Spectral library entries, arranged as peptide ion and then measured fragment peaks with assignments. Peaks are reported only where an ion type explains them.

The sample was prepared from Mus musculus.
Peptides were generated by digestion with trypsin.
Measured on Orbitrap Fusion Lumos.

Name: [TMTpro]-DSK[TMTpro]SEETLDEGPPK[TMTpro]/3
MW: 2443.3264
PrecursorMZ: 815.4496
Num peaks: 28
155.081 6 internal GP
305.214 30 tag ion
420.241 29 b1
451.319 48 y1
470.291 5 b3++
548.372 60 y2
645.425 100 y3
702.447 73 y4
813.479 11 y5-H2O
831.488 27 y5
939.571 6 b3
946.515 26 y6
1059.600 7 y7
1155.648 7 b5
1160.643 11 y8
1284.691 33 b6
1289.685 8 y9
1367.728 9 b7-H2O
1385.739 25 b7
1470.826 10 a8
1498.825 7 b8
1613.849 59 b9
1714.897 6 a10
1742.888 26 b10
1781.893 5 b11-H2O
1799.914 30 b11
1896.962 6 b12
2025.100 7 y13
P(correct): 99%

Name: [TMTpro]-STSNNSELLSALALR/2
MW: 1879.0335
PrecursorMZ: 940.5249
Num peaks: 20
175.118 99 y1
305.213 40 tag ion
359.238 23 y3
392.245 100 b1
493.291 37 b2
543.358 20 y5
552.331 19 a3
630.392 33 y6
743.474 23 y7
808.407 31 b5
856.554 100 y8
1006.468 41 b7-H2O
1007.454 22 b7-NH3
1024.477 97 b7
1072.626 43 y10
1137.555 48 b8
1186.670 34 y11
1300.713 34 y12
1387.743 56 y13
1488.783 79 y14
P(correct): 99%